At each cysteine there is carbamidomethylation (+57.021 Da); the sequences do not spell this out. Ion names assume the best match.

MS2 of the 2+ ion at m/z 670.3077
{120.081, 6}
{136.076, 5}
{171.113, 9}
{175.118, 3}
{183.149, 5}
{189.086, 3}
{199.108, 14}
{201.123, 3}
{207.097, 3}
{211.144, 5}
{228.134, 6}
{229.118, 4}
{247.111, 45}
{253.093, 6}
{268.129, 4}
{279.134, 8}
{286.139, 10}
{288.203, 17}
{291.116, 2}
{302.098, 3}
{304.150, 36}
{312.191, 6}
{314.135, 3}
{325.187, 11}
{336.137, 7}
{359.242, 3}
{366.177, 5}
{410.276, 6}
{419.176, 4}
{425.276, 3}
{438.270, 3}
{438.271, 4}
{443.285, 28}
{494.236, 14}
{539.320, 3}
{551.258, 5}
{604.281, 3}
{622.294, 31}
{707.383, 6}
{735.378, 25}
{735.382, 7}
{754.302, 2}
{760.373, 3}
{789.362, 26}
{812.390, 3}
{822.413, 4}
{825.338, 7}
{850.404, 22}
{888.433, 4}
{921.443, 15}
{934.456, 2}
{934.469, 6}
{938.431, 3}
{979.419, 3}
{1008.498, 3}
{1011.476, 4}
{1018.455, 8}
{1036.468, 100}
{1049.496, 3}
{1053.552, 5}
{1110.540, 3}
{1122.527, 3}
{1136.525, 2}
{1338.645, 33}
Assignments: [(247.11, "y2"), (1136.53, "y11-NH3"), (136.08, "Y immonium")]
Candidate: DAMQSGVLAGYPM
Confidence: uncertain
Measured neutral mass: 1338.601 Da

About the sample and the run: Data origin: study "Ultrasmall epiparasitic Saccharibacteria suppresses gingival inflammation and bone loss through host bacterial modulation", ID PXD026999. Sample organism: Schaalia odontolytica. The study asks how association with the ultrasmall epibiont Saccharibacteria (TM7) changes its host bacterium Schaalia odontolytica XH001 and its ability to induce periodontal inflammation. Cell wall proteomes of XH001 cultures with and without the TM7 epibiont (5 biological replicates each) were compared by nanoLC-MS/MS. Sample conditions: material: cell wall; medium: brain heart infusion (BHI) broth; time: 24 h growth; extract: mutanolysin-released cell wall proteins. Proteolysis was carried out with trypsin. The mass spectrometer was Orbitrap Fusion.